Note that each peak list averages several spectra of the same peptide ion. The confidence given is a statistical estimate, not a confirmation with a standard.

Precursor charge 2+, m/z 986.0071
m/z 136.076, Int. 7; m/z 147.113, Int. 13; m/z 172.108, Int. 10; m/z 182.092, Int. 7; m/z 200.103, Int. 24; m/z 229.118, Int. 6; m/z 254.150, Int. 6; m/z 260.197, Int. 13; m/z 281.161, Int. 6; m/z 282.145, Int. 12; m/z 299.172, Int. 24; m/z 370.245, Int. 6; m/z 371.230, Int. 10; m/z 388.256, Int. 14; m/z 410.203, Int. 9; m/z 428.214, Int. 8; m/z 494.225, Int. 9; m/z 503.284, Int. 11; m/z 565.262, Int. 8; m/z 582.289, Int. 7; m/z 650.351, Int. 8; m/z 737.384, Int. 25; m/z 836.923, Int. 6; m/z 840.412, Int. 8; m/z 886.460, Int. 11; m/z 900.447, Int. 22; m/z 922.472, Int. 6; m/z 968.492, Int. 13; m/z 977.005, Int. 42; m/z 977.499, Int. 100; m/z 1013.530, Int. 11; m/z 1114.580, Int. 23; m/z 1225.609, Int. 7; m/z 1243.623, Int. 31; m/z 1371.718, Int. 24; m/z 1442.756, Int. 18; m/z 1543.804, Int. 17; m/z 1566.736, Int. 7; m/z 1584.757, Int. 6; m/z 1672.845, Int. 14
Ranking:
* QAVETAKETLYSFDQLK (prob. 99%)
Modifications: none
Theoretical neutral mass: 1969.9997 Da
Cleavages seen: 15 of 16
Protein: Cytosol aminopeptidase (pepA, P68767)
Protein positions: 128-144
Taxon: Escherichia coli
Peaks accounted for: 977.499: precursor-NH3^2+ | 977.005: precursor-H2O^2+ | 1243.623: y10 | 737.384: y6 | 1371.718: y11 | 200.103: b2 | 299.172: b3 | 1114.580: y9 | 900.447: y7 | 1442.756: y12 | 1543.804: y13 | 388.256: y3 | 1672.845: y14 | 260.197: y2 | 147.113: y1 | 282.145: b3-NH3 | 503.284: y4 | 1013.530: y8 | 886.460: y15^2+ | 172.108: a2 | 371.230: y3-NH3 | 410.203: b4-H2O | 650.351: y5 | 428.214: b4 | 840.412: b8-NH3 | 582.289: b6-H2O | 1225.609: y10-H2O | 136.076: Y immonium | 182.092: b2-H2O | 1566.736: b14-NH3 | 836.923: y14^2+ | 370.245: y3-H2O | 281.161: b3-H2O | 229.118: int VE

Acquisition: Species sampled: Escherichia coli. How were the ions fragmented? By HCD.